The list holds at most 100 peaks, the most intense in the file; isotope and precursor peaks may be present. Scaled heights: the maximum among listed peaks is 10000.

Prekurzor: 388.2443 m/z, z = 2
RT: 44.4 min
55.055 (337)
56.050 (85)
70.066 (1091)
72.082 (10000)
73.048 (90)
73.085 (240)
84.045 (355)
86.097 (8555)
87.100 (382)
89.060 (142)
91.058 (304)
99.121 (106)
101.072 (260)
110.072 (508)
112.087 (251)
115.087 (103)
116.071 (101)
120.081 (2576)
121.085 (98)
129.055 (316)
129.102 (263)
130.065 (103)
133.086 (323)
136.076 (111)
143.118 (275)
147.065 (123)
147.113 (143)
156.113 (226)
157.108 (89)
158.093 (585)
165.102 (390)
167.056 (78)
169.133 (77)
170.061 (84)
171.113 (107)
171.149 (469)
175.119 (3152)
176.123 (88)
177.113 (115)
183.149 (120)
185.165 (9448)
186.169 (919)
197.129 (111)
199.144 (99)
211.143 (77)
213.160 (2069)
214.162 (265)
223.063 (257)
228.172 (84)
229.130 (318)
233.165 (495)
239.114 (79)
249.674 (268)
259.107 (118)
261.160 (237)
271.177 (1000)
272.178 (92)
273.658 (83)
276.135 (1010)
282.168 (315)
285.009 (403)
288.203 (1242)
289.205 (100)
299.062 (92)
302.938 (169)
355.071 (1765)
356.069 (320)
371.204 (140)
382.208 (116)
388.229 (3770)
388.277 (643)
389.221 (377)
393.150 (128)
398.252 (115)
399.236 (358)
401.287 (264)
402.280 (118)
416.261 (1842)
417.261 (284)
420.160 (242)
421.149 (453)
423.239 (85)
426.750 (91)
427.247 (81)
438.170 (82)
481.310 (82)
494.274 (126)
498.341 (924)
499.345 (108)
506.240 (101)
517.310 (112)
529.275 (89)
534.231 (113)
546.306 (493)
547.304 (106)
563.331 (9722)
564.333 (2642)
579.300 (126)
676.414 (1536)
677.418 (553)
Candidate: VIIFAGR, probability 0.30 / VIFIAGR, probability 0.30
Observed mass: 774.474 Da
Assigned peaks under the best match: 72.082 immonium V, 563.331 y5, 185.165 a2, 86.097 immonium L/I, 175.119 y1, 564.333 y5+i, 120.081 immonium F, 213.160 b2, 676.414 y6, 276.135 internal FAG, 186.169 a2+i, 158.093 y1-NH3, 677.418 y6+i, 233.165 internal IF-CO, 546.306 y5-NH3, 87.100 immonium L/I+i, 389.221 internal IFAG, 282.168 y5²⁺, 214.162 b2+i, 112.087 immonium R-NH3, 73.085 immonium V+i, 261.160 internal IF, 121.085 immonium F+i, 157.108 y1-H2O, 176.123 y1+i, 273.658 y5-NH3²⁺

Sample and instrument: Taxon: Frankia alni ACN14a. Conditions of this sample: strain: ACN14a. The digest was prepared with trypsin. The data come from Q Exactive.